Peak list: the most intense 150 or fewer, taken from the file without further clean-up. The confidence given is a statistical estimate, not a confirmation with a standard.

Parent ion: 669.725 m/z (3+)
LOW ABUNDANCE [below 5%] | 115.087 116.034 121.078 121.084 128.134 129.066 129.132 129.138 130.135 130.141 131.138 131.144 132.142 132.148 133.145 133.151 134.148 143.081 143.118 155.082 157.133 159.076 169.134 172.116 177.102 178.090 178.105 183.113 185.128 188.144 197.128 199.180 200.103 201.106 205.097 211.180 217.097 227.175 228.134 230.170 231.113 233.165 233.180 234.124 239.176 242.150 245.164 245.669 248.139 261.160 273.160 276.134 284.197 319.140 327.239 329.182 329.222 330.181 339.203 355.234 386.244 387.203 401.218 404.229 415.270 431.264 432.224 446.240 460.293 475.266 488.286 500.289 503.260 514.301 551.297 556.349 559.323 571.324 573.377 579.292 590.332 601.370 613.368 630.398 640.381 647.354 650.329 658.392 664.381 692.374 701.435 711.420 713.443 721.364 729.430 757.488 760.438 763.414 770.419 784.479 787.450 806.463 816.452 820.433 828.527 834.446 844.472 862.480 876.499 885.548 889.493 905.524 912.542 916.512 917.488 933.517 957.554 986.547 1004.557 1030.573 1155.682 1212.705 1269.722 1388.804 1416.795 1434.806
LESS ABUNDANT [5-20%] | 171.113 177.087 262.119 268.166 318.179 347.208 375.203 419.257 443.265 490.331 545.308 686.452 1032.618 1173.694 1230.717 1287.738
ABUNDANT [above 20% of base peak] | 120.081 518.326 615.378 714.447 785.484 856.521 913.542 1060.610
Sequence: [TMTpro]-NVPVAAGFLGGFLLGLAS, probability 0.99
Molecular formula: C89[13C]7H152N20[15N]2O24
Monoisotopic mass: 2006.1525 Da
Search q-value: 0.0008
Protein match: FUN14 domain-containing protein 2 (Fundc2, D3ZAQ0)
Location: 229-246
Protein's organism: Rattus norvegicus
Order not shown by the fragments: L13-L16, A17-S18
Fragment annotation:
177.087	y2 +AS
419.257	b1 +[TMTpro]-N
518.326	b2 +V
615.378	b3 +P
714.447	b4 +V
785.484	b5 +A
856.521	b6 +A
913.542	b7 +G
1060.610	b8 +F
1173.694	b9 +L
1230.717	b10 +G
1287.738	b11 +G
1434.806	b12 +F
159.076	y2-H2O
329.182	y4-H2O
1155.682	b9-H2O
1212.705	b10-H2O
1269.722	b11-H2O
1416.795	b12-H2O
490.331	a2
686.452	a4
757.488	a5
828.527	a6
885.548	a7
1032.618	a8
115.087	int. AA-CO
129.066	int. AG
143.081	int. AA
143.118	int. VA-CO
157.133	int. LA-CO
169.134	int. VP-CO
171.113	int. VA
177.102	int. GF-CO
185.128	int. LA
197.128	int. VP
199.180	int. LL-CO
200.103	int. AAG
205.097	int. GF
227.175	int. LL
228.134	int. LGG
233.165	int. FL-CO
242.150	int. VAA
261.160	int. FL
262.119	int. GGF
268.166	int. PVA
276.134	int. AGF
284.197	int. LLG
318.179	int. GFL
339.203	int. PVAA
355.234	int. LGLA
375.203	int. GFLG
431.264	int. GFLL
120.081	imm. F
128.134	reporter
129.132	reporter
129.138	reporter
130.135	reporter
130.141	reporter
131.138	reporter
131.144	reporter
132.142	reporter
132.148	reporter
133.145	reporter
133.151	reporter
134.148	reporter
121.084	imm. F iso1
172.116	int. VA iso1
178.090	y2 iso1
178.105	int. GF-CO iso1
201.106	int. AAG iso1

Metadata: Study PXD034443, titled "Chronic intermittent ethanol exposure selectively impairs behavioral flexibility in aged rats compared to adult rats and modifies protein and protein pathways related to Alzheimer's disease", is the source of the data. Species of origin: Rattus norvegicus. Sample conditions: material: hippocampus; time: aged (70 weeks old at start); tmt mix: ethanol gavage and water gavage rats; fraction: 6. The enzyme used for digestion was trypsin. Instrument | Q Exactive HF.